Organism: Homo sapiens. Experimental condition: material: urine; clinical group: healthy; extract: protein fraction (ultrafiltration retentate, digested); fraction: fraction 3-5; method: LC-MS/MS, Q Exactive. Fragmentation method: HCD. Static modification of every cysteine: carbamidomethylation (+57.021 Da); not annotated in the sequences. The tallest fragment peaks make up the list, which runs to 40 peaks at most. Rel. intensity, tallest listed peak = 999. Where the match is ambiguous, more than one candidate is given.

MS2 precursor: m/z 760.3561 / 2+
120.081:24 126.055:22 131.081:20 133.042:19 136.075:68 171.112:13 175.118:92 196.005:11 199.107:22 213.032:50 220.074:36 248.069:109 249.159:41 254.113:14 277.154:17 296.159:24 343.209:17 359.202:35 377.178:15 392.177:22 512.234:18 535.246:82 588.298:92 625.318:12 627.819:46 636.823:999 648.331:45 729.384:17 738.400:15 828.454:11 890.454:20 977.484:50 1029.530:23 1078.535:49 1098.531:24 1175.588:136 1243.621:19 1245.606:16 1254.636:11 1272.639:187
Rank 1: SCPPTSELLGTSDR
Confidence: near certain
Mods: only the fixed ones; Chemical formula: C61H102N18O25S; Share of listed intensity explained: 82%; Species: Homo sapiens
Annotated peaks:
m/z 133.04: immonium C(cam)
m/z 171.11: internal-LG
m/z 175.12: y1
m/z 199.11: internal-PT
m/z 220.07: a2
m/z 248.07: b2
m/z 296.16: internal-PPT
m/z 377.18: y3
m/z 512.23: internal-PPTSE
m/z 535.25: y5
m/z 588.30: y11++
m/z 625.32: internal-PPTSEL
m/z 627.82: y12-H2O++
m/z 636.82: y12++
m/z 648.33: y6
m/z 890.45: y8
m/z 977.48: y9
m/z 1078.54: y10
m/z 1175.59: y11
m/z 1254.64: y12-H2O
m/z 1272.64: y12